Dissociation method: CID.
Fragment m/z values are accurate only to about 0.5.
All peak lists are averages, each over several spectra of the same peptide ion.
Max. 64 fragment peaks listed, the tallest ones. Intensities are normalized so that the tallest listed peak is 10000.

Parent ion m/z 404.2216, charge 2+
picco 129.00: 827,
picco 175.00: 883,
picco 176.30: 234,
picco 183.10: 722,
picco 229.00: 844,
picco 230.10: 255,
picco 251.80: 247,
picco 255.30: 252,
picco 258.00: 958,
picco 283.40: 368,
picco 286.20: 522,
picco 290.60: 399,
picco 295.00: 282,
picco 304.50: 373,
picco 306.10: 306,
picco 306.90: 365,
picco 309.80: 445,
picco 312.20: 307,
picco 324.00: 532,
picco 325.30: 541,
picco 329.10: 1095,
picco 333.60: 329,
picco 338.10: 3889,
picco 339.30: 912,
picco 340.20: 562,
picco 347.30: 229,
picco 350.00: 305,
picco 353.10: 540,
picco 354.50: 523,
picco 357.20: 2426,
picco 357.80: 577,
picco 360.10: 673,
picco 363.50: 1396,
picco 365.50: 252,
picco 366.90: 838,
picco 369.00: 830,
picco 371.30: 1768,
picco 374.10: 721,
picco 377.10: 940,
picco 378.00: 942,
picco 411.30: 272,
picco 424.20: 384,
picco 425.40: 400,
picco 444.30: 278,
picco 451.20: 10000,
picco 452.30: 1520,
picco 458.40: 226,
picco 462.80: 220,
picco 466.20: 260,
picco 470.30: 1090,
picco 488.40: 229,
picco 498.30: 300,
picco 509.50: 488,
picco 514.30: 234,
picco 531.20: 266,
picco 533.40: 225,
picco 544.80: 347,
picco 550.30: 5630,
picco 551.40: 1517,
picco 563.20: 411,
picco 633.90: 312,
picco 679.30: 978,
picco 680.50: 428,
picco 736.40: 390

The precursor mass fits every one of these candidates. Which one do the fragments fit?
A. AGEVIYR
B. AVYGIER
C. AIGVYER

Which one? A, AGEVIYR. How many b and y ions match? 12 for A, 4 for B and 6 for C.

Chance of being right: 99%
Peak labels: 451.20 -> y3, 550.30 -> y4, 338.10 -> y2, 357.20 -> b4, 452.30 -> y3 M+1, 551.40 -> y4 M+1, 329.10 -> a4, 470.30 -> b5, 679.30 -> y5, 258.00 -> b3, 175.00 -> y1, 129.00 -> b2, 736.40 -> y6